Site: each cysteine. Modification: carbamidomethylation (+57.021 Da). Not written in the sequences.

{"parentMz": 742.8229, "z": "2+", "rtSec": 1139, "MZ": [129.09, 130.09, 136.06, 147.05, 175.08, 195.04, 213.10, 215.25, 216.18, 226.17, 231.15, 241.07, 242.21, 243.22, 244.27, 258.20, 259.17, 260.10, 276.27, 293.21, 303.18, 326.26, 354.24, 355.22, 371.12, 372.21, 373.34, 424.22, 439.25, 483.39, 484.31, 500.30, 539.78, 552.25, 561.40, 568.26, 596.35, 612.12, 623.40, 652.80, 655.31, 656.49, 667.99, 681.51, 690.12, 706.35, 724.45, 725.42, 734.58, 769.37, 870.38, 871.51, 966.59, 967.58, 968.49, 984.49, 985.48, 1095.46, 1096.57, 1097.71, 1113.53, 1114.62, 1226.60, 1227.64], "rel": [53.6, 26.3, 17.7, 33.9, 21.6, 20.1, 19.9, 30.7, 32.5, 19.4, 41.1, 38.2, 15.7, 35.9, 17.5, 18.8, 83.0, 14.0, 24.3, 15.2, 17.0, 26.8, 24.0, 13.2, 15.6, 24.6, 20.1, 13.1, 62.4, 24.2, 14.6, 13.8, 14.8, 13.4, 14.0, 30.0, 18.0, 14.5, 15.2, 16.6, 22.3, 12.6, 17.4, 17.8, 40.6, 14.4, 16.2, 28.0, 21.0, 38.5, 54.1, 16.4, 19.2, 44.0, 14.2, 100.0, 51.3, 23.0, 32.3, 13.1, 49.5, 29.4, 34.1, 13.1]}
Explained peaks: y1-H2O at 129.09, Imm-Y at 136.06, y1 at 147.05, a2 at 231.15, b2-H2O at 241.07, y2-H2O at 258.20, b2 at 259.17, y2 at 276.27, b3-H2O at 354.24, b3 at 372.21, y3 at 439.25, y4 at 568.26, y5 at 655.31, y5 isotope at 656.49, y6 at 769.37, y7 at 870.38, y7 isotope at 871.51, y8 at 984.49, y8 isotope at 985.48, y9-H2O at 1095.46, y9 at 1113.53, y9 isotope at 1114.62, y10 at 1226.60, y10 isotope at 1227.64
Match: EELENTNSEYEK
Confidence in the match: 99%
Also possible: n/a
Modifications: none; Formula: C61H93N15O28; Calculated monoisotopic mass: 1483.6314 Da; Mass error: -0.1 ppm; Intensity explained: 52%; Bonds covered: 10 of 11; Source protein: Heat shock protein 60 (A0A913XXE1); Taxon: Exaiptasia diaphana; Observed mass: 1483.631 Da; Residues whose order the peaks leave open: none

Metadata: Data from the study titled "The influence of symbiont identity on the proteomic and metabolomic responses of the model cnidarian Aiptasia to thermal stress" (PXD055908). The material is from Exaiptasia diaphana. Conditions of this sample: material: host tissue fraction (symbionts removed). Proteins were digested with trypsin. Fragmentation was carried out by HCD, with Orbitrap Fusion Lumos as the instrument. Fragment masses are of low resolution, good to about 0.5 m/z.